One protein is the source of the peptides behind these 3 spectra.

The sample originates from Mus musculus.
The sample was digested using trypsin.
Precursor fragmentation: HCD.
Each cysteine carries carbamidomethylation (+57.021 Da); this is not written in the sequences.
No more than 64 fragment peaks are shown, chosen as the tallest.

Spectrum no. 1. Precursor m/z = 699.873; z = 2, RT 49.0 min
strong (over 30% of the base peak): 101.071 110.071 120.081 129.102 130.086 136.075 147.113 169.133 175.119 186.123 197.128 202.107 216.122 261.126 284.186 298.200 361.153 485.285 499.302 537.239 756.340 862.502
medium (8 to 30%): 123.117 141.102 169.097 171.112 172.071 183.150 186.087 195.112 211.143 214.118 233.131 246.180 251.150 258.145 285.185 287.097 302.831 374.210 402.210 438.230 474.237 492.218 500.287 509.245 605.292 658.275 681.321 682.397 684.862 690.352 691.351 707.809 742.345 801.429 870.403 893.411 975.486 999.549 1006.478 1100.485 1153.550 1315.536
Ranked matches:
#1 NGDLHPSATLFVK: 99%
Peak identities: 147.11 -> y1; 246.18 -> y2; 862.50 -> y8; 999.55 -> y9; 500.29 -> y9(2+); 172.07 -> b2; 287.10 -> b3; 537.24 -> b5; 893.41 -> b9; 1006.48 -> b10; 1153.55 -> b11; 129.10 -> y1-H2O; 130.09 -> y1-NH3; 509.25 -> a5; 691.35 -> prec-NH3(2+); 110.07 -> immonium H; 120.08 -> immonium F
Another precursor seems to contribute: NVM(ox)LLPVGSADDGAHSQNEK, charge 3, m/z 700.00; its peaks: 214.12 -> b2; 361.15 -> b3; 474.24 -> b4; 742.35 -> y6; 870.40 -> y8

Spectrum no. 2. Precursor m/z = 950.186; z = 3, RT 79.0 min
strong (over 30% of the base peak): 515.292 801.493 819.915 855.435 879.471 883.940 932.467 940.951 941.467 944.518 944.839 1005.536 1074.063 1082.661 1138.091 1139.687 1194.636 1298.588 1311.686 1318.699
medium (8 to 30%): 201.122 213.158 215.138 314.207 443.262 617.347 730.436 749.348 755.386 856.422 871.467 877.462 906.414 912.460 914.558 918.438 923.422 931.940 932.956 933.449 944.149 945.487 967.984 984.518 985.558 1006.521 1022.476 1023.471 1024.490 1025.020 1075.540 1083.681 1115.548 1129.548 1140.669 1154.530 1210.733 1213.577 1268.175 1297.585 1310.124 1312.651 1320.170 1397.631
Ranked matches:
#1 LVTFLQHQQREEEAGPALALSLIER: 99%
Peak identities: 730.44 -> y6; 801.49 -> y7; 914.56 -> y8; 1082.66 -> y10; 1139.69 -> y11; 1210.73 -> y12; 877.46 -> y16(2+); 1005.54 -> y18(2+); 1074.06 -> y19(2+); 1138.09 -> y20(2+); 1194.64 -> y21(2+); 1268.18 -> y22(2+); 1318.70 -> y23(2+); 213.16 -> b2; 314.21 -> b3; 755.39 -> b12(2+); 819.92 -> b13(2+); 855.44 -> b14(2+); 883.94 -> b15(2+); 932.47 -> b16(2+); 967.98 -> b17(2+); 443.26 -> b4-H2O; 617.35 -> b10-H2O(2+); 944.52 -> prec-NH3(3+); 201.12 -> int VT

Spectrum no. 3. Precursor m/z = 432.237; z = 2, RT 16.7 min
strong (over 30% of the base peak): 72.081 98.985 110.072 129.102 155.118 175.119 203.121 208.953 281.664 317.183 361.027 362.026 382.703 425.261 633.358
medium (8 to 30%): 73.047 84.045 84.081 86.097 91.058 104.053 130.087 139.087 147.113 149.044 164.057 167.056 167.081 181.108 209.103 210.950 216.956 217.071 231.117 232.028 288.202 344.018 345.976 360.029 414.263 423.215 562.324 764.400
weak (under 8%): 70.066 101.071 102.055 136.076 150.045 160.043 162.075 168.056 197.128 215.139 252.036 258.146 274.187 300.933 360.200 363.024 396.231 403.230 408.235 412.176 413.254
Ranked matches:
#1 VMAHHLR: 99%
Peak identities: 175.12 -> y1; 288.20 -> y2; 425.26 -> y3; 562.32 -> y4; 281.66 -> y4(2+); 633.36 -> y5; 317.18 -> y5(2+); 764.40 -> y6; 382.70 -> y6(2+); 231.12 -> b2; 408.24 -> y3-NH3; 203.12 -> a2; 181.11 -> int AH-CO; 209.10 -> int AH; 72.08 -> immonium V; 86.10 -> immonium L/I; 104.05 -> immonium M; 110.07 -> immonium H

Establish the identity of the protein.
1-phosphatidylinositol 4,5-bisphosphate phosphodiesterase delta-1 (Plcd1, Q8R3B1).

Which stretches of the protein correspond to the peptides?
LVTFLQHQQREEEAGPALALSLIER (233-257), VMAHHLR (400-406), NGDLHPSATLFVK (739-751).

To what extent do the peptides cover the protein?
A total of 45 of 756 residues (6%).